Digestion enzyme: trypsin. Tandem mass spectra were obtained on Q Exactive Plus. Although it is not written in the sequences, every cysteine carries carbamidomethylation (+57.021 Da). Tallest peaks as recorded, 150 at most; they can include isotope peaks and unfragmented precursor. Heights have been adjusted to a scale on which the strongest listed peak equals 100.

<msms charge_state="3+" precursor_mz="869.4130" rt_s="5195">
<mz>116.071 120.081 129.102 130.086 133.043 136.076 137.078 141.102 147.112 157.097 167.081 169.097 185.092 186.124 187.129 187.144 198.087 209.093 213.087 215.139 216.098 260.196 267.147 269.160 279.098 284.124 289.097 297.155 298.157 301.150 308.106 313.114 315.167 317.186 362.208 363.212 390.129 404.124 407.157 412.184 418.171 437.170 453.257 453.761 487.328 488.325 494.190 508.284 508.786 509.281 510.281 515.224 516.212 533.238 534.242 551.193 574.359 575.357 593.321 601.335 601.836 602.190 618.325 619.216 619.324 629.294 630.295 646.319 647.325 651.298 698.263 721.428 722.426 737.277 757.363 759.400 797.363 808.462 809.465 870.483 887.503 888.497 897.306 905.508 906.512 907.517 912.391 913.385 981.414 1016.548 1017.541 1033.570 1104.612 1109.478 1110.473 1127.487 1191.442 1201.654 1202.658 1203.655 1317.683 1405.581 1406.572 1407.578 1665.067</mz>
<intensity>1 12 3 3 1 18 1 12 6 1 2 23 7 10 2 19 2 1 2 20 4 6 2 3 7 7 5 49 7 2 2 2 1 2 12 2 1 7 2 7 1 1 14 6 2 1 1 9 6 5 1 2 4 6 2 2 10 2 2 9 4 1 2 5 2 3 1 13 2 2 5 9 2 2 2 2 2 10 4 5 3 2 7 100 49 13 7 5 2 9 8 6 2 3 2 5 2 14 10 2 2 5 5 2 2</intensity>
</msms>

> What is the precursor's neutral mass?
Neutral mass = 3 × (m/z − 1.00728) = 2605.217 Da.

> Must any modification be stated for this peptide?
The answer is no.

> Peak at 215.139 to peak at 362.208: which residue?
The interval measures 147.069 and matches phenylalanine (F), residue mass 147.068.

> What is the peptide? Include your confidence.
- TLFFCQDSQYDPAQPSFSNILK 99%

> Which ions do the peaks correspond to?
mz,ion
120.081,imm(F)
129.102,y1-H2O
130.086,y1-NH3
133.043,imm(C(cam))
136.076,imm(Y)
137.078,imm(Y) iso1
141.102,int(PA-CO)
147.112,y1
157.097,int(PS-CO)
167.081,int(PS-H2O)
169.097,int(PA)
185.092,int(PS)
187.144,y3 2+
198.087,int(SQ-H2O)
213.087,int(DP)
215.139,b2
216.098,int(SQ)
260.196,y2
279.098,int(YD)
284.124,int(DPA)
289.097,int(CQ)
297.155,int(PAQ)
298.157,int(PAQ) iso1
308.106,int(FC)
315.167,int(SNI)
362.208,b3
363.212,b3 iso1
404.124,int(CQD)
407.157,int(QYD)
412.184,int(DPAQ)
453.257,y8 2+
453.761,y8 2+ iso1
487.328,y4
494.190,int(DSQY)
508.284,y9-H2O 2+
508.786,y9-H2O 2+ iso1
509.281,b4
510.281,b4 iso1
533.238,int(PSFSN)
534.242,int(PSFSN) iso1
551.193,int(FCQD)
574.359,y5
575.357,y5 iso1
601.335,y11 2+
601.836,y11 2+ iso1
646.319,int(PSFSNI)
647.325,int(PSFSNI) iso1
651.298,b5-H2O
721.428,y6
722.426,y6 iso1
797.363,b6
808.462,y7
809.465,y7 iso1
887.503,y8-H2O
905.508,y8
906.512,y8 iso1
907.517,y8 iso2
912.391,b7
981.414,b8-H2O
1016.548,y9-NH3
1033.570,y9
1104.612,y10
1109.478,b9-H2O
1110.473,b9-H2O iso1
1127.487,b9
1201.654,y11
1202.658,y11 iso1
1203.655,y11 iso2
1405.581,b11
1406.572,b11 iso1
1407.578,b11 iso2

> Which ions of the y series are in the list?
y1, y2, y3, y4, y5, y6, y7, y8, y9, y10 and y11.

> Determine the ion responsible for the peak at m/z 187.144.
The peak at m/z 187.144 is assigned to y3 2+, which represents the last 3 residues (ILK), charge 2+.

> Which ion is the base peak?
m/z 905.508 is y8: the last 8 residues (PSFSNILK), charge 1+.